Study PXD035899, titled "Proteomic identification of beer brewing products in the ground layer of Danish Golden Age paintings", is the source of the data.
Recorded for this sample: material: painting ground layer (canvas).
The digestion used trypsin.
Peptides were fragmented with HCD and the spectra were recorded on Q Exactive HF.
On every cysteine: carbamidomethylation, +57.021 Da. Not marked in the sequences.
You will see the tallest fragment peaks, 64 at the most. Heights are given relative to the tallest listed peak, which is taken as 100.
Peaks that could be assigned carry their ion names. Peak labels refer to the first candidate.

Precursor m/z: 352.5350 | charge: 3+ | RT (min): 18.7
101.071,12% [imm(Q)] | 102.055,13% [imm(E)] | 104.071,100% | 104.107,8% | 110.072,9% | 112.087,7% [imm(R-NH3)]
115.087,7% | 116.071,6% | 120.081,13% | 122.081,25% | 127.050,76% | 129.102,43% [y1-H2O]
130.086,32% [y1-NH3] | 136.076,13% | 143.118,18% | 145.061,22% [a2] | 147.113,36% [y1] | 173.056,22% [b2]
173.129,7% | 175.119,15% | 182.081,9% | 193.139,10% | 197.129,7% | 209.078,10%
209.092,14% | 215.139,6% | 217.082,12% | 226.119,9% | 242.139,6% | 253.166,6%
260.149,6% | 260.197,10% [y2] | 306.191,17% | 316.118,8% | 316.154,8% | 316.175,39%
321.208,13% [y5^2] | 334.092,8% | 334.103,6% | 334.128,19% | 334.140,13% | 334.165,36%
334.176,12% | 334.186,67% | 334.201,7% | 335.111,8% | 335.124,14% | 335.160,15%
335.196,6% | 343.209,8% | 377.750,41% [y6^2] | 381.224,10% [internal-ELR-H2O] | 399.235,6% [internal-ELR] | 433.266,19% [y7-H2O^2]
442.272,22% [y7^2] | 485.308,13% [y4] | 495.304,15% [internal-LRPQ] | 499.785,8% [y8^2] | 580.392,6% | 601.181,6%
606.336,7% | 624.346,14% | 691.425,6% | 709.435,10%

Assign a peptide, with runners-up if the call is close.
GDELRPQLK (prob. 99%)

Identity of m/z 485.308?
Assignment for m/z 485.308: y4, i.e. the last 4 residues (PQLK), charge 1+.

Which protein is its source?
Beta-amylase (CFC21_059911, A0A9R1KF13, Triticum aestivum), residues 31 to 39; number of other genes with the same peptide: 1.

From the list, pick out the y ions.
y1, y2, y4, y5, y6, y7 and y8.

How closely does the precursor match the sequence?
The calculated m/z is 352.5330, so the error is +5.7 ppm.